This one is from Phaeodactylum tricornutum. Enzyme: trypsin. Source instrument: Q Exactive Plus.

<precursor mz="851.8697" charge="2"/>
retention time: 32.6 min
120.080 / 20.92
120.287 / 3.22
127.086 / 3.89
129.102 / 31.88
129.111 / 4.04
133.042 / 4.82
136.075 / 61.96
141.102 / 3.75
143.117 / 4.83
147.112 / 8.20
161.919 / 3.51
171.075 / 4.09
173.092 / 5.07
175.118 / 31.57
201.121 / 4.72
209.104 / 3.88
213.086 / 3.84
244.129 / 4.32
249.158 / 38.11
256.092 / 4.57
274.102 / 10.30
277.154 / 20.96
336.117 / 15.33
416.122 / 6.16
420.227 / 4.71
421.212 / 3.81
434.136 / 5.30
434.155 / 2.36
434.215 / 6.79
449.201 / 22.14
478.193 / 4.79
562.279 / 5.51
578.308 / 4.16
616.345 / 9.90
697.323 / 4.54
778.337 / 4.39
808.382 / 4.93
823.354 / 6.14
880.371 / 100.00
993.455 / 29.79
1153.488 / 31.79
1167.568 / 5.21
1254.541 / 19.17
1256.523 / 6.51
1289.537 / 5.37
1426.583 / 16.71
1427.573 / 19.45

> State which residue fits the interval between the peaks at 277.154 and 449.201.
Observed 172.047, residue mass 172.048, matched to aspartate (D) with carbamidomethylation.

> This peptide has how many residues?
13 residues.

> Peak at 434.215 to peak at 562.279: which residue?
The gap equals 128.064 and corresponds to glutamine (Q), which has a residue mass of 128.059.

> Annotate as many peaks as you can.
133.04 is C(cam) immonium | 136.08 is Y immonium | 175.12 is y1 | 249.16 is a2 | 256.09 is internal-D(+57.02)T-H2O | 274.10 is internal-D(+57.02)T | 277.15 is b2 | 336.12 is internal-YD(+57.02) | 421.21 is a3 | 434.22 is y3 | 449.20 is b3 | 562.28 is y4 | 823.35 is b6 | 993.46 is y8 | 1153.49 is y9 | 1254.54 is y10 | 1426.58 is y11

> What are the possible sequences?
* IYD(+57.02)TC(+57.02)IGC(+57.02)TQC(+57.02)VR, 0.90

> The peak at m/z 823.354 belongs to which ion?
The m/z 823.354 peak is b6, meaning the first 6 residues (IYDTCI), charge 1+.